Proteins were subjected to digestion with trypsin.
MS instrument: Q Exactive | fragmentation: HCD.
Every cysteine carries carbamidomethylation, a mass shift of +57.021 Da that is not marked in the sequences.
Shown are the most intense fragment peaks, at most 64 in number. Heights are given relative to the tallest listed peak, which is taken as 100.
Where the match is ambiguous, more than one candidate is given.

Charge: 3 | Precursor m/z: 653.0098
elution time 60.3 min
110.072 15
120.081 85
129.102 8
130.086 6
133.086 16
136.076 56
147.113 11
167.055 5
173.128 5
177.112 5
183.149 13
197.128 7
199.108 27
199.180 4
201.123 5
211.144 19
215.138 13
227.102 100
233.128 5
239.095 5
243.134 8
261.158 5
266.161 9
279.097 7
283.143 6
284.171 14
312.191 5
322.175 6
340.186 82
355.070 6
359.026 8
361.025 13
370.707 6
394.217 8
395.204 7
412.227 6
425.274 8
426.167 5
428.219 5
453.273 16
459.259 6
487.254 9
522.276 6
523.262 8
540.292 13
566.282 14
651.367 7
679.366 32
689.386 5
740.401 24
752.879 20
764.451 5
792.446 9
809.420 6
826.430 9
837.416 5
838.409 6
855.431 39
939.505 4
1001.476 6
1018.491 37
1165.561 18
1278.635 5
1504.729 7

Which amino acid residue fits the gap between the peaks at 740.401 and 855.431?
The peaks are 115.030 apart, matching aspartate (D) with residue mass 115.027.

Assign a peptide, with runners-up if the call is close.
{"LPELPELFYDSLQQHK": "99%"}

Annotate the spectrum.
y1 = 147.113, y2 = 284.171, y3 = 412.227, y4 = 540.292, y6 = 740.401, y6^2+ = 370.707, y7 = 855.431, y7^2+ = 428.219, y8 = 1018.491, y9 = 1165.561, y10 = 1278.635, y12 = 1504.729, y12^2+ = 752.879, y13^2+ = 809.420, b2 = 211.144, b3 = 340.186, b4 = 453.273, b6 = 679.366, b7 = 792.446, b8 = 939.505, y1-18 = 129.102, y1-17 = 130.086, y2-18 = 266.161, y3-18 = 394.217, y3-17 = 395.204, y4-18 = 522.276, y4-17 = 523.262, y7-18 = 837.416, y7-17 = 838.409, y8-17 = 1001.476, b3-18 = 322.175, a2 = 183.149, a3 = 312.191, a4 = 425.274, a6 = 651.367, a7 = 764.451, internal SL-28 = 173.128, internal PE-28 = 199.108, internal SL = 201.123, internal EL-28 = 215.138, internal PE = 227.102, internal EL = 243.134, internal LF = 261.158, internal YD = 279.097, internal FYD = 426.167, internal PELF = 487.254, internal PELPE = 566.282, immonium H = 110.072, immonium F = 120.081, immonium Y = 136.076

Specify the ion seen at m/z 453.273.
Ion b4 is the peak at m/z 453.273: the first 4 residues (LPEL), charge 1+.